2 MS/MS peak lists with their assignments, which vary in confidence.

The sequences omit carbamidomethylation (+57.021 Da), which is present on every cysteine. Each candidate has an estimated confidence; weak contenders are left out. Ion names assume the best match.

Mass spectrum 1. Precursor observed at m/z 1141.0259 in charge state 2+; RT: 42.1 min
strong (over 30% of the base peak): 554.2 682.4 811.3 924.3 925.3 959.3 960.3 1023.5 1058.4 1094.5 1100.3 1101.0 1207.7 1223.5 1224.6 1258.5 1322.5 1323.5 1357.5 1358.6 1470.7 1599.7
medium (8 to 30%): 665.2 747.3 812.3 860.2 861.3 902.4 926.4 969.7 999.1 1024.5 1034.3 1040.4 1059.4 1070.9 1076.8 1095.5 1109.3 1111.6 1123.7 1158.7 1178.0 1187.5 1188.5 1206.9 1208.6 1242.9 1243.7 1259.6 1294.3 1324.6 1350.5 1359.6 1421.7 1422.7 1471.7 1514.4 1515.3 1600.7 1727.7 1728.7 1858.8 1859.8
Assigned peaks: 554.2 -> y4 | 665.2 -> y5-NH3 | 682.4 -> y5 | 747.3 -> b7 | 811.3 -> y6 | 812.3 -> y6 isotope | 860.2 -> b8 | 924.3 -> y7 | 925.3 -> y7 isotope | 959.3 -> b9 | 960.3 -> b9 isotope | 1023.5 -> y8 | 1024.5 -> y8 isotope | 1040.4 -> b10-H2O | 1058.4 -> b10 | 1059.4 -> b10 isotope | 1094.5 -> y9 | 1095.5 -> y9 isotope | 1187.5 -> b11 | 1188.5 -> b11 isotope | 1223.5 -> y10 | 1224.6 -> y10 isotope | 1258.5 -> b12 | 1259.6 -> b12 isotope | 1322.5 -> y11 | 1323.5 -> y11 isotope | 1357.5 -> b13 | 1358.6 -> b13 isotope | 1421.7 -> y12 | 1422.7 -> y12 isotope | 1470.7 -> b14 | 1471.7 -> b14 isotope | 1599.7 -> b15 | 1600.7 -> b15 isotope | 1727.7 -> b16 | 1728.7 -> b16 isotope | 1858.8 -> b17 | 1859.8 -> b17 isotope
Assignment: DAVADCDLVVEAVLEQMEM[Oxidation]K
Assignment confidence: leaning, 70%
Other candidates: DAVADCDLVVEAVLEQM[Oxidation]EMK, doubtful, 25%
Protein match: 3-hydroxybutyryl-CoA dehydrogenase (B2M23_01185, A0AAC9QR95)
Observed mass: 2280.037 Da

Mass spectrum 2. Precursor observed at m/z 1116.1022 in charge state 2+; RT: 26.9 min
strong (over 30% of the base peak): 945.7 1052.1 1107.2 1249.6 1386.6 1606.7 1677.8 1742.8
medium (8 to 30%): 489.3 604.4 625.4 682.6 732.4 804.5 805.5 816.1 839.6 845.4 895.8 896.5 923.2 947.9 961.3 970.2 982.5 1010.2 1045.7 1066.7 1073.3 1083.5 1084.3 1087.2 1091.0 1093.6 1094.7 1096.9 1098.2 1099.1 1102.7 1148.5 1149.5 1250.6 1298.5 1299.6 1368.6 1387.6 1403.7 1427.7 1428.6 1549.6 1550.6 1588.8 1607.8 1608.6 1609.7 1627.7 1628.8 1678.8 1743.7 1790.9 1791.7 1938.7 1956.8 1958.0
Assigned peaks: 489.3 -> y4 | 604.4 -> y5 | 625.4 -> b6 | 804.5 -> y7 | 805.5 -> y7 isotope | 839.6 -> y15++ | 845.4 -> b8 | 895.8 -> y16++ | 945.7 -> y17++ | 982.5 -> b9 | 1010.2 -> y18++ | 1083.5 -> b10 | 1107.2 -> parent-H2O++ | 1148.5 -> y10 | 1249.6 -> y11 | 1250.6 -> y11 isotope | 1298.5 -> b12 | 1368.6 -> y12-H2O | 1386.6 -> y12 | 1387.6 -> y12 isotope | 1427.7 -> b13 | 1549.6 -> y13 | 1550.6 -> y13 isotope | 1588.8 -> y14-H2O | 1606.7 -> y14 | 1607.8 -> y14 isotope | 1609.7 -> b15-H2O | 1627.7 -> b15 | 1628.8 -> b15 isotope | 1677.8 -> y15 | 1678.8 -> y15 isotope | 1742.8 -> b16 | 1743.7 -> b16 isotope | 1790.9 -> y16 | 1791.7 -> y16 isotope | 1956.8 -> b18 | 1958.0 -> b18 isotope
Assignment: LVEVIAGYHTSQETVDTIKK
Assignment confidence: confident, 99%
Other candidates: none
Bond coverage: 14 of 19
Protein match: 3-hydroxybutyryl-CoA dehydrogenase (B2M23_01185, A0AAC9QR95)
Observed mass: 2230.190 Da
Residues whose order the peaks leave open: L1-V2, S11-Q12, T14-V15, T17-I18

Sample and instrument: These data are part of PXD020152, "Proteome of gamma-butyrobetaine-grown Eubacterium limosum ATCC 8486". The sample comes from Eubacterium limosum. The proteins had been digested by trypsin. These spectra were measured on Orbitrap Fusion. MS2 resolution: low (0.5 m/z tolerance).